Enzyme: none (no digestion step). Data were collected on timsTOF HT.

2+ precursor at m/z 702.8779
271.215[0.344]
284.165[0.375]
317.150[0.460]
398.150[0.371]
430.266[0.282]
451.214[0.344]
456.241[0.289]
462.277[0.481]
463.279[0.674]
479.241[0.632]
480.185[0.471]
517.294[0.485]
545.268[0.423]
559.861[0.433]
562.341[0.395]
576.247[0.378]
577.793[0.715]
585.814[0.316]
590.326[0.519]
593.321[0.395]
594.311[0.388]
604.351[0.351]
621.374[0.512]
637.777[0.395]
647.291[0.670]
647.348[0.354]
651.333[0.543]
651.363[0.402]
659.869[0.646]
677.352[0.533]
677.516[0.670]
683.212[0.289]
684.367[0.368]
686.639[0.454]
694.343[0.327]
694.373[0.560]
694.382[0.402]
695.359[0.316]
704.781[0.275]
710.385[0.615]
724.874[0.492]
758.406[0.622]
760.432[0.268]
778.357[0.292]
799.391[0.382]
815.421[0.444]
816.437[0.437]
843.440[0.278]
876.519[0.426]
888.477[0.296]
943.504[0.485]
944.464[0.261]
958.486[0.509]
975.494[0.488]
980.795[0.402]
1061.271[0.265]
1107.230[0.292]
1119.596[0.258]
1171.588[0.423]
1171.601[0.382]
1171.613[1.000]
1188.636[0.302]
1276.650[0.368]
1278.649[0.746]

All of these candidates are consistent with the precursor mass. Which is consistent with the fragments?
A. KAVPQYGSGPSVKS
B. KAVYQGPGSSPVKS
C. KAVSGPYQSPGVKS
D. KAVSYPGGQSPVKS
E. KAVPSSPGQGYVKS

B. b and y ions that find a matching peak: 3 for A, 10 for B, 2 for C, 5 for D and 2 for E.

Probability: 99%
Peak labels: 271.22 a3, 430.27 y4, 462.28 b4, 479.24 b10-H2O^2, 517.29 y5, 545.27 y11-NH3^2, 577.79 b12-NH3^2, 590.33 b5, 594.31 y12-H2O^2, 647.35 b6, 694.37 p-NH3^2, 758.41 y8, 815.42 y9, 975.49 b10, 1171.61 b12, 1276.65 y13